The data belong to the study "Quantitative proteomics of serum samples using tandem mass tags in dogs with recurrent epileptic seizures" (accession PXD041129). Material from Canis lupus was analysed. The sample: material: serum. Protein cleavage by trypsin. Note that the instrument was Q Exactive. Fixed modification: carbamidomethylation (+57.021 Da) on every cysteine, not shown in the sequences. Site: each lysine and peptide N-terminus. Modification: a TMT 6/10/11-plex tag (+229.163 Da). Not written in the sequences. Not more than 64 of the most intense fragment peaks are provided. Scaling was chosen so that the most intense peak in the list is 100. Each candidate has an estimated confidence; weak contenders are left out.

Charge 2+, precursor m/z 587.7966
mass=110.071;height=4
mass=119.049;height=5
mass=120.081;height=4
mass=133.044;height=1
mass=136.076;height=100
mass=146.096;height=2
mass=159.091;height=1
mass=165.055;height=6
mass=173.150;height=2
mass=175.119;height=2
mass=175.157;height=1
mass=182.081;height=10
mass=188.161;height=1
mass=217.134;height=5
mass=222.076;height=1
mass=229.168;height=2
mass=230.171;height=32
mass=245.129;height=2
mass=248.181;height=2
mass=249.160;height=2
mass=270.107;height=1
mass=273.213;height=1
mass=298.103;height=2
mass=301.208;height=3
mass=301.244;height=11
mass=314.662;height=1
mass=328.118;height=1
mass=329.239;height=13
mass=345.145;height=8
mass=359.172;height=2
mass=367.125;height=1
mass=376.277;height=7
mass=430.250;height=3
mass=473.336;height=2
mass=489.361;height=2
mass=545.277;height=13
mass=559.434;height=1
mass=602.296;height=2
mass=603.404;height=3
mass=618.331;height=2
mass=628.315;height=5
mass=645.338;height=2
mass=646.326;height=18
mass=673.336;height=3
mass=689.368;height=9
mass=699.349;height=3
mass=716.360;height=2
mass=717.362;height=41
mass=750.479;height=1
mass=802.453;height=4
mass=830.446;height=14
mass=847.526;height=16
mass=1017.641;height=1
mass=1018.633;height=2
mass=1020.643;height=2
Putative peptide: AEDTALYY (0.50); or AEDTAIYY (0.50)
Mass alone cannot separate the I and L versions.
What each peak is (best match): 182.08 y1 | 345.15 y2 | 301.21 b1 | 430.25 b2 | 545.28 b3 | 646.33 b4 | 717.36 b5 | 830.45 b6 | 628.32 b4-H2O | 699.35 b5-H2O | 273.21 a1 | 618.33 a4 | 689.37 a5 | 802.45 a6 | 136.08 Y immonium | 230.17 intact tag